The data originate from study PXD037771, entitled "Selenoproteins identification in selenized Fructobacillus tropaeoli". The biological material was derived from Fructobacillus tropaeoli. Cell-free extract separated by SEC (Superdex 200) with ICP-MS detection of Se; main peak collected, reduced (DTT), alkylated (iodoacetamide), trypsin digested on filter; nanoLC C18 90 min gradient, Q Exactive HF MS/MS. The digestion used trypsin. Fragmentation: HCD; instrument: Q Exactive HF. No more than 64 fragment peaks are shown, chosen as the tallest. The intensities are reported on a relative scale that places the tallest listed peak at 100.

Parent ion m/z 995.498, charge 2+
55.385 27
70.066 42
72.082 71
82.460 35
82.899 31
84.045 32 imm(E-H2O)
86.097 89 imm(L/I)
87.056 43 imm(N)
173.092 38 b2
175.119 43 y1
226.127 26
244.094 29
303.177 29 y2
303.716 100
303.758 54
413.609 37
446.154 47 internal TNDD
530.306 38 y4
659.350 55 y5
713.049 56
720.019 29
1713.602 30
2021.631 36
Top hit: ATNDDTMATLALIENLQR - fairly high, 90%
PTMs: none
Calculated mass: 1988.9837 Da
Matched intensity: 41%
Cleavages seen: 5 of 17
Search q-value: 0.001
Protein match: Chromosome segregation DNA-binding protein (FTRO_0120090, A0A3F3HI76)
Location: 117-134
Organism: Fructobacillus tropaeoli
Residues whose order the peaks leave open: A1-T2, N3-I13, N15-L16